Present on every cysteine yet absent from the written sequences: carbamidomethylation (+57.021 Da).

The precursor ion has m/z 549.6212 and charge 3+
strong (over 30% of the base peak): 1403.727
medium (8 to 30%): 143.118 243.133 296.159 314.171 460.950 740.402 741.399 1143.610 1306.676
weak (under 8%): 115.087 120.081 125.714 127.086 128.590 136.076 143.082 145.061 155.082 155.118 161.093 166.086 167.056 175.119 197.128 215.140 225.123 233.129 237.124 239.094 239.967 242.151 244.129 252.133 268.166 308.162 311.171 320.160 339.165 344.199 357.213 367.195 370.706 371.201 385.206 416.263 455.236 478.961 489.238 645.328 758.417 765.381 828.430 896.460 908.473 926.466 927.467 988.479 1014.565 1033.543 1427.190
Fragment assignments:
ion	m/z
y1	175.119
y4	416.263
y6²⁺	344.199
y9	1014.565
y10	1143.610
y11	1306.676
y12	1403.727
b2	145.061
b3	244.129
y11-NH3²⁺	645.328
internal VP	197.128
internal GIA	242.151
internal VPYE	489.238
imm. Y	136.076
Ranking: {"SGVPYEVLDRDGIAR": "99%"}
Molecular formula: C71H115N21O24; Theoretical neutral mass: 1645.8424 Da; Precursor error: -0.4 ppm; Share of listed intensity explained: 46%; Cleavages seen: 8 of 14; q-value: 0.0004; Protein: D-amino acid dehydrogenase 1 (dadA1, Q9HTQ0); Location: 160-174; Species: Pseudomonas aeruginosa; Observed mass: 1645.842 Da; Residues the ladder does not order: S1-G2, V7-D9, R10-D11, G12-A14

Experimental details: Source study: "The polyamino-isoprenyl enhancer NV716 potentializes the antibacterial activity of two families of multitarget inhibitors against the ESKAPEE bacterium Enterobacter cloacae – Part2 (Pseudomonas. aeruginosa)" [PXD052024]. Material from Pseudomonas aeruginosa BWHPSA046 was analysed. The sample: strain: PAO1; material: total cell lysate; extract: streptavidin enrichment of desthiobiotin-clicked proteins. Protease: trypsin. Spectra were acquired on Q Exactive Plus. The peak lists were processed by MaxQuant, which moves fragments of known charge to their 1+ m/z.